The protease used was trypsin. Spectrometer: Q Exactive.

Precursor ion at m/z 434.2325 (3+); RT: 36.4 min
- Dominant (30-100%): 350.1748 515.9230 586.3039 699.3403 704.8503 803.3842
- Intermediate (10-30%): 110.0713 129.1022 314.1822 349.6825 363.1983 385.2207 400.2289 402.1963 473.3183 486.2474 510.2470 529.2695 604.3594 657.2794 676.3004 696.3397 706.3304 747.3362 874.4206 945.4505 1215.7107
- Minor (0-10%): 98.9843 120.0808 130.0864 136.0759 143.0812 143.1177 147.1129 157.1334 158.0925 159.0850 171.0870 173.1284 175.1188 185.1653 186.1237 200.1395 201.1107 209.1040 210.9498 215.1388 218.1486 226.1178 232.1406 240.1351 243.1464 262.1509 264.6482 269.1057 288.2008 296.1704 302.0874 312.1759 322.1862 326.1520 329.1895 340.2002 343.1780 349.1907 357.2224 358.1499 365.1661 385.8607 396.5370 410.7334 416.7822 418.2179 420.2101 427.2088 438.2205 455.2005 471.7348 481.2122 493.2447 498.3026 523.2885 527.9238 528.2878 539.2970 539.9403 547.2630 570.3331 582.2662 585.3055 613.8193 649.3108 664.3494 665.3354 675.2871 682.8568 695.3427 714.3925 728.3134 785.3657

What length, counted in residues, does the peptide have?
The peptide has 13 residues.

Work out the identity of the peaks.
imm. H	110.0713
y1-H2O	129.1022
y1-NH3	130.0864
imm. Y	136.0759
a2	143.1177
y1	147.1129
a3	200.1395
y2	218.1486
int APG	226.1178
int AAP	240.1351
int GGK	243.1464
int GGKA	314.1822
y3	349.1907
int GYH	358.1499
y12+++	396.5370
y7++	402.1963
int PGYH	455.2005
y4	486.2474
b6	498.3026
y5	649.3108
int PGYHMA	657.2794
y6	706.3304
y7	803.3842
y8	874.4206
y9	945.4505

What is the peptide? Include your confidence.
IGGKAAPGYHMAK
Match probability: 99%
Runners-up: -